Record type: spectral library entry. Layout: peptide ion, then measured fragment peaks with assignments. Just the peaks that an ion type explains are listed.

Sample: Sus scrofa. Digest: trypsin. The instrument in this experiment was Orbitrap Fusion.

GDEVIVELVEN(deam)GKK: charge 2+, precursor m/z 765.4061
129.10 -- 14 y1-H2O
173.06 -- 13 b2
185.17 -- 6 VI-CO internal
213.16 -- 7 VI internal
302.10 -- 34 b3
332.23 -- 13 y3
373.18 -- 9 a4
401.17 -- 24 b4
447.26 -- 16 y4
514.26 -- 11 b5
576.31 -- 9 y5
683.35 -- 100 b13-H2O(2+)
788.46 -- 11 y7
899.49 -- 9 y8-H2O
917.50 -- 23 y8
1016.57 -- 36 y9
1129.66 -- 25 y10
Est. probability: 99%